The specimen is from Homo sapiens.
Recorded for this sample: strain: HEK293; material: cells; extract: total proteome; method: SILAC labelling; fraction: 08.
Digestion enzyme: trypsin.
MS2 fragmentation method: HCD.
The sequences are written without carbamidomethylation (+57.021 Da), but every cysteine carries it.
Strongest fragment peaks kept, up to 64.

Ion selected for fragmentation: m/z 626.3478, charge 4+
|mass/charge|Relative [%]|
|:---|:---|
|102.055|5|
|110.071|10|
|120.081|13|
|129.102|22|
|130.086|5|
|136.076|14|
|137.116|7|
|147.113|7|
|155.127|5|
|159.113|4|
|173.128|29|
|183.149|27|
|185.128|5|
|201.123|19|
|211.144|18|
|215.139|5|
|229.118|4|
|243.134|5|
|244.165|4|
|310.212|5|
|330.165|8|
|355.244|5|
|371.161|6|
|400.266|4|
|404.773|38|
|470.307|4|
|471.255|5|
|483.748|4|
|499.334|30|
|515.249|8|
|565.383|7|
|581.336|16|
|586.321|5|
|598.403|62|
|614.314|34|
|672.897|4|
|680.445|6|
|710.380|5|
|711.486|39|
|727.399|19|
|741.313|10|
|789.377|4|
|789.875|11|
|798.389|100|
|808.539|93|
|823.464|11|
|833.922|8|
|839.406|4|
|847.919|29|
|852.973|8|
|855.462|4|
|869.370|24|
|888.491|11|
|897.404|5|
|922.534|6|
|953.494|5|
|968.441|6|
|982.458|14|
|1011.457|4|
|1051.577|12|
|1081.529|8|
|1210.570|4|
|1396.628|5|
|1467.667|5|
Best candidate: KAGEEVIAGPERENDVPLVVRPK [0.99]
Formula: C109H184N32O35 | Calculated monoisotopic mass: 2501.3602 Da | Matched intensity: 72% | Protein match: G-protein coupled receptor-associated sorting protein 2 (GPRASP2, Q96D09) | Protein's organism: Homo sapiens | Order not shown by the fragments: K1-E5, P10-D15
Marked peaks: 147.113 is y1, 244.165 is y2, 400.266 is y3, 499.334 is y4, 598.403 is y5, 711.486 is y6, 808.539 is y7, 404.773 is y7²⁺, 852.973 is y15²⁺, 888.491 is y16²⁺, 515.249 is b5, 614.314 is b6, 727.399 is b7, 855.462 is b9, 798.389 is b15²⁺, 847.919 is b16²⁺, 129.102 is y1-H2O, 130.086 is y1-NH3, 120.081 is b3-H2O²⁺, 789.377 is b15-H2O²⁺, 789.875 is b15-NH3²⁺, 839.406 is b16-NH3²⁺, 586.321 is a6, 183.149 is int(PL-CO), 185.128 is int(IA), 201.123 is int(EV-CO), 211.144 is int(PL), 229.118 is int(EV), 310.212 is int(VPL), 355.244 is int(VVR), 565.383 is int(PLVVR), 741.313 is int(PEREND), 102.055 is imm E